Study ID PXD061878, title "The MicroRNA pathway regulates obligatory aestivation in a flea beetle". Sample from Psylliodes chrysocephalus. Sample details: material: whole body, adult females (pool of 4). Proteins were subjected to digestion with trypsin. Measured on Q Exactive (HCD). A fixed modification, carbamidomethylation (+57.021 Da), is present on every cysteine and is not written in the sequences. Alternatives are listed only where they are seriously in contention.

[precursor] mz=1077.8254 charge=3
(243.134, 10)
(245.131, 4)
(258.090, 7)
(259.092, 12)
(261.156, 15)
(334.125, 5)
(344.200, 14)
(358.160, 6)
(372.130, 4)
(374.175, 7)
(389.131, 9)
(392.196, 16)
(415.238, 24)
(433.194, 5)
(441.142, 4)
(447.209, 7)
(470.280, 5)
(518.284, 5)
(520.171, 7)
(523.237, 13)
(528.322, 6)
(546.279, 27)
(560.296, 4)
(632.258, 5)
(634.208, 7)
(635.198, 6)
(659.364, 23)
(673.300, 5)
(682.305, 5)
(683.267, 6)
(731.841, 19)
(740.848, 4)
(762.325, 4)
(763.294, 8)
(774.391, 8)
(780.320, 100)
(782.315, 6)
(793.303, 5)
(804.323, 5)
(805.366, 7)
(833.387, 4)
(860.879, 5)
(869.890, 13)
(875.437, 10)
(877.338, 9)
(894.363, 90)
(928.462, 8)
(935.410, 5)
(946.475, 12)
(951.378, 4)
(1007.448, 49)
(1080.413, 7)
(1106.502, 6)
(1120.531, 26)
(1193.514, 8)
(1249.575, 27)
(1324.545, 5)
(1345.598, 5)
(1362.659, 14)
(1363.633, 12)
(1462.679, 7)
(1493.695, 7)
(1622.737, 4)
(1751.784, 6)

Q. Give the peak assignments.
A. 261.156 y2+; 392.196 y3+; 523.237 y4+; 683.267 y5+; 780.320 y6+; 894.363 y7+; 1007.448 y8+; 1120.531 y9+; 1249.575 y10+; 1362.659 y11+; 1493.695 y12+; 1622.737 y13+; 1751.784 y14+; 344.200 b3+; 415.238 b4+; 546.279 b5+; 659.364 b6+; 774.391 b7+; 875.437 b8+; 946.475 b9+; 1106.502 b10+; 763.294 y6-NH3+; 877.338 y7-NH3+; 928.462 b9-H2O+; 1462.679 b14-H2O+; 518.284 a5+; 243.134 int(LE); 245.131 int(MI); 258.090 int(PC); 259.092 int(EE); 334.125 int(MAM); 358.160 int(VEE); 374.175 int(EML); 389.131 int(PCM); 433.194 int(VMAM); 447.209 int(MAMI); 520.171 int(PCMM)

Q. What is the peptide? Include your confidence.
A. IVMAMIDTACSSTVEEMLELLNPCMMNK [99%]

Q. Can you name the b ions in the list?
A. b3, b4, b5, b6, b7, b8, b9 and b10.